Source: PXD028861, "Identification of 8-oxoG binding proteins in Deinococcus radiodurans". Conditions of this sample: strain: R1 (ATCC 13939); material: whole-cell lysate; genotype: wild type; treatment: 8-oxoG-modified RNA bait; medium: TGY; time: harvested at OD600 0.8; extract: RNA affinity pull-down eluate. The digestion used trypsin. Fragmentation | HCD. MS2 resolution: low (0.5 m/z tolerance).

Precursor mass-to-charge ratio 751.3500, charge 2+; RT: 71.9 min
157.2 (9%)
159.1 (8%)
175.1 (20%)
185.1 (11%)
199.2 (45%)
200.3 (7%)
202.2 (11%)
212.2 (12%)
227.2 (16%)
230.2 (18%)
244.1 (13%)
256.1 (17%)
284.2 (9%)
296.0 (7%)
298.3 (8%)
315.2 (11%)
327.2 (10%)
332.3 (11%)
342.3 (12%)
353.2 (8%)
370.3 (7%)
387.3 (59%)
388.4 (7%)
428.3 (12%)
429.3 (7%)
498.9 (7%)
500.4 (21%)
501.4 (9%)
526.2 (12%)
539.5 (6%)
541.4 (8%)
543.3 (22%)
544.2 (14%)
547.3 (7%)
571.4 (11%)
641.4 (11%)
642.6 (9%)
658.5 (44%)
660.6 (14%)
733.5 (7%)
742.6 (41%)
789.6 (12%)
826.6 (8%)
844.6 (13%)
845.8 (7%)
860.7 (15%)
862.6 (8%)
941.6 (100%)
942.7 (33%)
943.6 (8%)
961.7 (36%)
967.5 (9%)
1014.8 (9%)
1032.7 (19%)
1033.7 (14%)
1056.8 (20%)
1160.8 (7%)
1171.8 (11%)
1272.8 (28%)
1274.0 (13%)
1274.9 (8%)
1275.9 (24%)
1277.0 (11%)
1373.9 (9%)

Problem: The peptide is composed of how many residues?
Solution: Residues: 13.

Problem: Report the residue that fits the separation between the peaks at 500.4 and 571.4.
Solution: Difference 71.0, in line with alanine (A) (residue mass 71.0).

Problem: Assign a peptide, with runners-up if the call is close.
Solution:
* QTTDDPWSALPDR - very strong

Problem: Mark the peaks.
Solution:
157.2  y1-H2O
159.1  imm W
175.1  y1
202.2  a2
212.2  b2-H2O
230.2  b2
370.3  y3-NH3
387.3  y3
388.4  y3 M+1
428.3  b4-H2O
500.4  y4
501.4  y4 M+1
543.3  b5-H2O
571.4  y5
641.4  b6-NH3 or y6-NH3
658.5  y6
742.6  precursor-H2O 2+
844.6  y7 or b7
941.6  y8
942.7  y8 M+1
1056.8  y9
1171.8  y10
1272.8  y11
1274.0  y11 M+1
1373.9  y12